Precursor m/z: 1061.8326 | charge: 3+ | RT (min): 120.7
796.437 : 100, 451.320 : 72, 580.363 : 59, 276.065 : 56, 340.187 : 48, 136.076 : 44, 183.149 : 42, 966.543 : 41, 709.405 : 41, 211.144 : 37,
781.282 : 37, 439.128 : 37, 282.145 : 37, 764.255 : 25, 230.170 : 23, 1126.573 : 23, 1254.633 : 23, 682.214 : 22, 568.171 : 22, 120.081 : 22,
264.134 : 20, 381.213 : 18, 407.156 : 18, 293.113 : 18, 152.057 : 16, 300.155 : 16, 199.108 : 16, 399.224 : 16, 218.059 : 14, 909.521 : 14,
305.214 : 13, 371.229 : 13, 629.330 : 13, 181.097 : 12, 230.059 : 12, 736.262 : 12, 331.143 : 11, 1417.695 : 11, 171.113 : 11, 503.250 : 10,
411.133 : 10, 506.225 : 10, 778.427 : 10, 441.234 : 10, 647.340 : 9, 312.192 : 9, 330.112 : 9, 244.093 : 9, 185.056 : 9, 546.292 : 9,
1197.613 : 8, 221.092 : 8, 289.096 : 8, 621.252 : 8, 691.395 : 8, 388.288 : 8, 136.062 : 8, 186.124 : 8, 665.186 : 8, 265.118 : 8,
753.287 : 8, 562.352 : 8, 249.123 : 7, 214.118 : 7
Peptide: C(+57.02)DYENVPTTVFTPLEYGAC(+57.02)GLSEEK(+304.21)
P(correct): 99%
Theoretical neutral mass: 3182.4749 Da | Mass error: +0.3 ppm | Bond coverage: 15 of 24 | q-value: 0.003 | Protein match: Thioredoxin reductase 1, cytoplasmic (TXNRD1, Q16881) | Position in protein: 515-539 | Protein's organism: Homo sapiens | Order taken from the database: C1-D2, P7-E15
Peak labels: [(796.437, "y4+"), (451.320, "y1+"), (580.363, "y2+"), (276.065, "b2+"), (340.187, "internal PLE"), (136.076, "Y immonium"), (183.149, "internal PL-CO"), (966.543, "y6+"), (709.405, "y3+"), (211.144, "internal PL"), (781.282, "b6+"), (439.128, "b3+"), (282.145, "internal PTT-H2O"), (764.255, "b6-NH3+"), (1126.573, "y7+"), (1254.633, "y9+"), (682.214, "b5+"), (568.171, "b4+"), (120.081, "F immonium"), (407.156, "internal YEN"), (293.113, "internal YE"), (300.155, "internal PTT"), (199.108, "internal PT"), (399.224, "internal VPTT"), (218.059, "internal C(+57.02)G"), (909.521, "y5+"), (305.214, "cleaved tag"), (181.097, "internal PT-H2O"), (331.143, "internal C(+57.02)GL"), (1417.695, "y10+"), (171.113, "internal GL"), (503.250, "internal PLEY"), (411.133, "a3+"), (506.225, "internal YENV"), (778.427, "y4-H2O+"), (441.234, "internal TPLE"), (647.340, "internal PTTVFT"), (312.192, "internal TPL"), (244.093, "internal EN"), (546.292, "internal PTTVF"), (1197.613, "y8+"), (221.092, "internal YG"), (289.096, "internal GAC(+57.02)"), (691.395, "y3-H2O+"), (186.124, "internal NV-CO"), (665.186, "b5-NH3+"), (265.118, "internal YE-CO"), (753.287, "a6+"), (562.352, "y2-H2O+"), (249.123, "internal FT"), (214.118, "internal NV")]

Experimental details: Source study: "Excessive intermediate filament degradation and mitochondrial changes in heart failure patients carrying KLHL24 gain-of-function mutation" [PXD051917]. The sample material stems from Homo sapiens. The peptides come from proteins digested with trypsin. MS/MS on Orbitrap Exploris 480, fragmentation by HCD.